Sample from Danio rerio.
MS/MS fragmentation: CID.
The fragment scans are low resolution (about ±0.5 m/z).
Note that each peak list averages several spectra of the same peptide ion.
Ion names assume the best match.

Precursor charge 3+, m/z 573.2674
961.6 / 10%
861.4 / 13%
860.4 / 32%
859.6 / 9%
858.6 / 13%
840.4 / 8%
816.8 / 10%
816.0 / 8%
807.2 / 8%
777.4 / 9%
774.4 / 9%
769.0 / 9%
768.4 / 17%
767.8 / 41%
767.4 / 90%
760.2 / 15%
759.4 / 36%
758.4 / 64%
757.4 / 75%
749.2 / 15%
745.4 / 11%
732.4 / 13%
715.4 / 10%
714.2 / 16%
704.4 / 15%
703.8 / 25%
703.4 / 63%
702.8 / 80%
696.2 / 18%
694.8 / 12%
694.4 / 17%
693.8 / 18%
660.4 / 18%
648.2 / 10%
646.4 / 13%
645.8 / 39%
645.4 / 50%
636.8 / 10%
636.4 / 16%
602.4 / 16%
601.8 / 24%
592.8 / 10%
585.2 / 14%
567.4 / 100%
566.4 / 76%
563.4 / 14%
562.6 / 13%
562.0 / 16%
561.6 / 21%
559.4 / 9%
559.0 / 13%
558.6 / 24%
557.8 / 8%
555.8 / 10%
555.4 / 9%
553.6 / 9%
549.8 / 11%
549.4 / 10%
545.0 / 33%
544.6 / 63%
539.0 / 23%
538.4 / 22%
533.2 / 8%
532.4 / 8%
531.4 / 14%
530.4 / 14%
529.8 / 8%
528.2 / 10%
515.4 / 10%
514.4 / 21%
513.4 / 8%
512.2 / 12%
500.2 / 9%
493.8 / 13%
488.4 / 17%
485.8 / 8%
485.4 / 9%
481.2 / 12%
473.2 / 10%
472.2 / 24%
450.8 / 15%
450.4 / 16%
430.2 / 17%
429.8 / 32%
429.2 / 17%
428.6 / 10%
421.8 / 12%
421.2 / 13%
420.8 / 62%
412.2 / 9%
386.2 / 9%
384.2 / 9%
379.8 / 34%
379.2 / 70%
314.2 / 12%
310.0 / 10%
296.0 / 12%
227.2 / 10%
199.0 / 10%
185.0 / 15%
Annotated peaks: {"b2": 185.0, "b3": 314.2, "y6^2": 379.2, "b4": 429.2, "y7^2": 429.8, "b9^2": 481.2, "y8^2": 493.8, "b10^2": 529.8, "y4": 531.4, "y14^3": 544.6, "y9^2": 558.6, "precursor-H2O^3": 567.4, "y10^2": 601.8, "y11^2": 645.4, "y5": 660.4, "y12^2": 702.8, "b7": 732.4, "y6": 757.4, "y13^2": 767.4, "y14^2": 816.0, "b8": 860.4, "b8 isotope": 861.4}
Call: SPEDSSEKTPEQQQK
ID confidence: confident
Modifications: none
Formula: C69H112N20O31
Monoisotopic mass: 1716.7802 Da
Bonds covered: 11 of 14